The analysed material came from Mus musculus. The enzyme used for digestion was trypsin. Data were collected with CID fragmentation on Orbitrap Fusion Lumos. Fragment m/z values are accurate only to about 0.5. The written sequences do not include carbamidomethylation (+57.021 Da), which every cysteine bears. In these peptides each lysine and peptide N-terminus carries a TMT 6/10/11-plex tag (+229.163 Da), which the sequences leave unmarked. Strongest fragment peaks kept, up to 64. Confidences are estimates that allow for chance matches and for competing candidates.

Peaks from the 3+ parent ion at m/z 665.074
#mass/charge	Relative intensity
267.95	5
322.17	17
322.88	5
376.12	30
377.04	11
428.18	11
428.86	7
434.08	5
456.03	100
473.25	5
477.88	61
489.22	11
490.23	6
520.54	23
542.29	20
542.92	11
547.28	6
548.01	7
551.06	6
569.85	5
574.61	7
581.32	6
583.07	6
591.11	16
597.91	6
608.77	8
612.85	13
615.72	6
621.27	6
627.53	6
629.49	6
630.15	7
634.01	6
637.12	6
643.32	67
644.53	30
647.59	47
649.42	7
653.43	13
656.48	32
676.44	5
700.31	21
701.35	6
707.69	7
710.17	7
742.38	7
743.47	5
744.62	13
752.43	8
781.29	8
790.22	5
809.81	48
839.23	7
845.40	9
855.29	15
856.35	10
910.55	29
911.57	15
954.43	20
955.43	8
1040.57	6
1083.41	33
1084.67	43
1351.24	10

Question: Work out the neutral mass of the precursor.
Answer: 1992.200 Da, obtained as 3 × (m/z − 1.00728).

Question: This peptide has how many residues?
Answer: Residues: 15.

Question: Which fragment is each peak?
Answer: [(322.17, "y4++"), (376.12, "y1+"), (377.04, "y1+ 13C"), (428.18, "b6++"), (456.03, "y7++"), (477.88, "b7++"), (489.22, "y2+"), (520.54, "y8++"), (542.29, "b8++"), (569.85, "y9++"), (591.11, "b9++"), (643.32, "y4+"), (647.59, "b10++"), (700.31, "y5+"), (701.35, "y5+ 13C"), (742.38, "b5+"), (809.81, "b14++"), (845.40, "y14-NH3++ or y14-H2O++"), (855.29, "b6+"), (856.35, "b6+ 13C"), (910.55, "y7+"), (911.57, "y7+ 13C"), (954.43, "b7+"), (955.43, "b7+ 13C"), (1083.41, "b8+")]

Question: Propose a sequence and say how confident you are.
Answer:
1. GLVDQLVEPLGPGIK 99%

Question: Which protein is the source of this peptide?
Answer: Trifunctional enzyme subunit alpha, mitochondrial (Hadha, Q8BMS1), residues 216 to 230.

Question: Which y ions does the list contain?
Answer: y1, y2, y4, y5, y7, y8 and y9.

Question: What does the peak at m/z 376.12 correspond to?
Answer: m/z 376.12 corresponds to y1+, i.e. the last residue (K), charge 1+.

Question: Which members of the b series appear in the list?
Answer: b5, b6, b7, b8, b9, b10 and b14.